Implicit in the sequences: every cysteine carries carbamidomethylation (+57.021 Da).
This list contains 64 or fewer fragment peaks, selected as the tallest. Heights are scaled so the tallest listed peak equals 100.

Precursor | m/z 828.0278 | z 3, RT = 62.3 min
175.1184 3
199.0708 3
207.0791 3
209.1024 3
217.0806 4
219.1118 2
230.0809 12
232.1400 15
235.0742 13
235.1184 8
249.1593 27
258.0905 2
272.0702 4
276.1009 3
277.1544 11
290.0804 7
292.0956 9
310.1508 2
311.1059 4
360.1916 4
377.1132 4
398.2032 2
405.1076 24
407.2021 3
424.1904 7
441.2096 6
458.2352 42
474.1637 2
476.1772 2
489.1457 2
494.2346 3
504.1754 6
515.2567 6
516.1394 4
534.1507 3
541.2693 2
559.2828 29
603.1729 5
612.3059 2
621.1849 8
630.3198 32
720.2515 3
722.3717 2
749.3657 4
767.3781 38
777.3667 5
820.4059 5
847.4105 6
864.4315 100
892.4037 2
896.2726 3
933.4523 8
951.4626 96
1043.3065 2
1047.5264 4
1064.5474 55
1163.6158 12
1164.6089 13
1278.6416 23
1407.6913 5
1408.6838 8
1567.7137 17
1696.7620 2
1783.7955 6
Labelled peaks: 175.1184 is y1+; 232.1400 is y2+; 458.2352 is y4+; 559.2828 is y5+; 630.3198 is y6+; 767.3781 is y7+; 864.4315 is y8+; 951.4626 is y9+; 1064.5474 is y10+; 1163.6158 is y11+; 1278.6416 is y12+; 1407.6913 is y13+; 1567.7137 is y14+; 1696.7620 is y15+; 1783.7955 is y16+; 892.4037 is y16++; 277.1544 is b2+; 424.1904 is b3+; 441.2096 is y4-NH3+; 541.2693 is y5-H2O+; 612.3059 is y6-H2O+; 749.3657 is y7-H2O+; 847.4105 is y8-NH3+; 933.4523 is y9-H2O+; 1047.5264 is y10-NH3+; 360.1916 is b3-CH4SO+; 249.1593 is a2+; 199.0708 is internal SE-H2O; 207.0791 is internal M[Oxidation]S-CO; 209.1024 is internal HA; 217.0806 is internal SE; 235.0742 is internal M[Oxidation]S; 235.1184 is internal PH; 258.0905 is internal SGM-H2O; 272.0702 is internal EC-H2O; 276.1009 is internal SGM; 290.0804 is internal EC; 292.0956 is internal M[Oxidation]SG; 310.1508 is internal HAT; 311.1059 is internal YM[Oxidation]; 377.1132 is internal SEC; 405.1076 is internal CED; 407.2021 is internal PHAT; 504.1754 is internal CEDV; 534.1507 is internal ECED; 1164.6089 is y11+ isotope
Candidate peptides:
- LYM[Oxidation]SGMSECEDVISPHATPEGR (95%)
Calculated mass: 2481.0610 Da
Error: +0.2 ppm
Intensity explained: 90%
Bond coverage: 17 of 21
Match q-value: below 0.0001
Precursor neutral mass: 2481.062 Da
Order not shown by the fragments: L1-Y2, S4-M6, P19-E20

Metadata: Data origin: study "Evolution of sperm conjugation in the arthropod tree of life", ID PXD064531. Recorded for this sample: organism: Cuerna striata; material: spermatostyles (pooled from several males); extract: SDS-PAGE gel slice, in-gel tryptic digest; fraction: gel slice 2. The peptides result from digestion with trypsin. Spectra were acquired on Orbitrap Fusion Lumos.